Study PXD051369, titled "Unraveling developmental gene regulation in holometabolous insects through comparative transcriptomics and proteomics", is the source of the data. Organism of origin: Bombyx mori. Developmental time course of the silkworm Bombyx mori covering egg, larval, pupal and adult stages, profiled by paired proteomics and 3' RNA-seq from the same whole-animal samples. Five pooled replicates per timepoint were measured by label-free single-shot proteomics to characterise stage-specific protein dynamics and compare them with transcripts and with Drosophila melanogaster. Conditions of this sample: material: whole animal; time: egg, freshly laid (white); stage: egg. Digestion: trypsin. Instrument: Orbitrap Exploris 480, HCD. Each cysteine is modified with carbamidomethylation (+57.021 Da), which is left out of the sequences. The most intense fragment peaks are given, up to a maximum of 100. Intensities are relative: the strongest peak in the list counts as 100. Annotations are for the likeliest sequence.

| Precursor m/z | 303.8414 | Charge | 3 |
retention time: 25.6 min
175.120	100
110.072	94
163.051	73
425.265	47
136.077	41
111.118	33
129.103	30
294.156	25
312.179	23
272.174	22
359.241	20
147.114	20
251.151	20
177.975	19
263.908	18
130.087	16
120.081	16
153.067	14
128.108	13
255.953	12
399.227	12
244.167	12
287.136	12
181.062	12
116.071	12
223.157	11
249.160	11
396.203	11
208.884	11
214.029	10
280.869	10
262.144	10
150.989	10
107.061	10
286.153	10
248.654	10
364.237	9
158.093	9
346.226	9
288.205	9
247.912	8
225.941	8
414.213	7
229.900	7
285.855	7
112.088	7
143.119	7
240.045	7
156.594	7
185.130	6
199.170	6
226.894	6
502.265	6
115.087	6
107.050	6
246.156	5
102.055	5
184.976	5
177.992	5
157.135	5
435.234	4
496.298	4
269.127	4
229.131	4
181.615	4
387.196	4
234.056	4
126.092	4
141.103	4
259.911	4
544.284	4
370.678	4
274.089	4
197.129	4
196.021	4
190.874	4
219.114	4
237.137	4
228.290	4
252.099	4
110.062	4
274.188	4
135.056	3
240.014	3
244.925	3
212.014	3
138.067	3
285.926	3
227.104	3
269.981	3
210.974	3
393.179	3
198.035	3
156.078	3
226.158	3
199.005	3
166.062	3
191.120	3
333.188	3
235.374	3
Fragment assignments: H immonium at 110.072, R-NH3 immonium at 112.088, Y immonium at 136.077, y1-NH3 at 158.093, y1 at 175.120, a2 at 223.157, y4^2 at 248.654, b2 at 251.151, y2 at 288.205, y3 at 359.241, b3-H2O at 396.203, b3 at 414.213, y4 at 496.298
Call: HLYHAIR
Probability: 0.95
PTMs: none
Matched intensity: 30%
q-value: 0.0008
Residues whose order the peaks leave open: H1-L2